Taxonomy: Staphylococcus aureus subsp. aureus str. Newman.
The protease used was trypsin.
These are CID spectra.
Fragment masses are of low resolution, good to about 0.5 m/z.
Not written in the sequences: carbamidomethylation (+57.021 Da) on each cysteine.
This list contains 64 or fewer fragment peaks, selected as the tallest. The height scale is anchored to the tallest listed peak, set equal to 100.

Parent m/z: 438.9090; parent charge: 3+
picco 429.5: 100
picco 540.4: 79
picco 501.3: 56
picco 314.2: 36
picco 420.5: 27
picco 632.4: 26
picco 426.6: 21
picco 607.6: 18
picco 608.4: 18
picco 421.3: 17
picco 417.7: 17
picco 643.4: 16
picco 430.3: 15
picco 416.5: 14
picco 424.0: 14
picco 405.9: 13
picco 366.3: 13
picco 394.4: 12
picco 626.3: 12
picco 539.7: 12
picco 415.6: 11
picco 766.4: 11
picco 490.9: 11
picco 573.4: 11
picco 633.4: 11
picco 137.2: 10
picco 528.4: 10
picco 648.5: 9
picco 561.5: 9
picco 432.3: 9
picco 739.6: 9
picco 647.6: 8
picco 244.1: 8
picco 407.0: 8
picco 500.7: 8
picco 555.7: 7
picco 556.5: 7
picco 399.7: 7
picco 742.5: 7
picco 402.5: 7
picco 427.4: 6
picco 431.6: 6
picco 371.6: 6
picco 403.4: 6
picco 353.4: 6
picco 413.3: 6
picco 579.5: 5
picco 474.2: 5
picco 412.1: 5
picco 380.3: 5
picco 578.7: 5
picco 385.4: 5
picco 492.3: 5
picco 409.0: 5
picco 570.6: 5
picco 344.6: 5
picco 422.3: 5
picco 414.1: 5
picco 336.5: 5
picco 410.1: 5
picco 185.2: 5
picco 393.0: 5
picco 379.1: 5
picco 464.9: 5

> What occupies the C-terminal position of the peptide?
Arginine, written R.

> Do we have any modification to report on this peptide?
Yes, the peptide bears a heavy SILAC label on K2 and a heavy SILAC label on R11.

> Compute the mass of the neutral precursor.
The expression (m/z − 1.00728) × 3 evaluates to 1313.705 Da.

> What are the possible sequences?
#1 VK[+8.0142]VTHVDVDER[+10.0083] (prob. 99%)

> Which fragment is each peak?
ion	m/z
y1	185.2
y2	314.2
y3	429.5
y4	528.4
y5	643.4
y6	742.5
y8²⁺	490.9
y9²⁺	540.4
b5	573.4
b7²⁺	394.4
b9²⁺	501.3

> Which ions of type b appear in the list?
b5, b7 and b9.